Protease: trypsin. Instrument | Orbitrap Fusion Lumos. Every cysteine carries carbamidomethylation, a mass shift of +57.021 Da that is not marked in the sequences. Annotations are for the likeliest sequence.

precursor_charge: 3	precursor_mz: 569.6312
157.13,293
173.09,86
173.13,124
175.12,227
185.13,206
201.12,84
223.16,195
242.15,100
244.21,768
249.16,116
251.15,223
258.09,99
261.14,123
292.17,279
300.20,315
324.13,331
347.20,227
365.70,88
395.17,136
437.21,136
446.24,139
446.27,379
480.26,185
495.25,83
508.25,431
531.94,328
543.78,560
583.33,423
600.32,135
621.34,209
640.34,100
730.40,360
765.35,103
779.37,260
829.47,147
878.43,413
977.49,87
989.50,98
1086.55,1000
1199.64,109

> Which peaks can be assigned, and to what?
175.12 y1 +R, 347.20 y3 +TA, 446.27 y4 +V, 583.33 y5 +H, 292.17 y5++, 730.40 y6 +F, 365.70 y6++, 829.47 y7 +V, 989.50 y8 +C, 495.25 y8++, 1086.55 y9 +P, 543.78 y9++, 1199.64 y10 +L, 600.32 y10++, 531.94 y14+++, 185.13 b2 +IA, 242.15 b3 +G, 508.25 b5 +EH, 621.34 b6 +L, 977.49 b9 +PCV, 157.13 a2, 480.26 a5, 173.09 internal TA, 173.13 internal VT-CO, 201.12 internal VT, 223.16 internal HL-CO, 251.15 internal HL, 258.09 internal PC, 324.13 internal GEH, 395.17 internal AGEH, 437.21 internal GEHL

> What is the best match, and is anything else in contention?
IAGEHLPCVFHVTAR, probability 99%